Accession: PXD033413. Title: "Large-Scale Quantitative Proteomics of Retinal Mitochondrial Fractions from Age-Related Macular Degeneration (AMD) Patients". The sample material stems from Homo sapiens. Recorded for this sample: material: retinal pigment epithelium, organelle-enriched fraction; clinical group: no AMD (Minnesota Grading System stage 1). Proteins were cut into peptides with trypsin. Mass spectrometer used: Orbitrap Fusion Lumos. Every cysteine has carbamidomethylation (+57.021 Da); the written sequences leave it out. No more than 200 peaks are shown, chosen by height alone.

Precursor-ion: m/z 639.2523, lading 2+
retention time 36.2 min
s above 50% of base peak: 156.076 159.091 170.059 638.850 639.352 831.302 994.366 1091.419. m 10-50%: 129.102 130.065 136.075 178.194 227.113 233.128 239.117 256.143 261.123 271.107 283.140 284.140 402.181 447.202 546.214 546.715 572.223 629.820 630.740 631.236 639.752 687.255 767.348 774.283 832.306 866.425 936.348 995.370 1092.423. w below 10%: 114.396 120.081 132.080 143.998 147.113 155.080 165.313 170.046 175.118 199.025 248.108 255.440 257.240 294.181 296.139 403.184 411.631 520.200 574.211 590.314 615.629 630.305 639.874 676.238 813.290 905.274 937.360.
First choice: WPYGSDGCQAH - 0.99
Formula: C55H72N16O18S; Calculated monoisotopic mass: 1276.4931 Da; Precursor error: -2.4 ppm; Intensity explained: 59%; Bond coverage: 8 of 10; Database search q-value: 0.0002; Species: Homo sapiens
Peak labels: 136.075 Y immonium; 156.076 y_1; 159.091 W immonium; 227.113 y_2; 233.128 PY-CO internal; 256.143 a_2; 261.123 PY internal; 284.140 b_2; 447.202 b_3; 520.200 PYGSD internal; 546.214 y_10++; 546.715 y_10++ iso1; 572.223 y_5; 630.740 precursor-NH3++; 631.236 precursor-NH3++ iso1; 687.255 y_6; 774.283 y_7; 813.290 y_8-H2O; 831.302 y_8; 832.306 y_8 iso1; 994.366 y_9; 995.370 y_9 iso1; 1091.419 y_10; 1092.423 y_10 iso1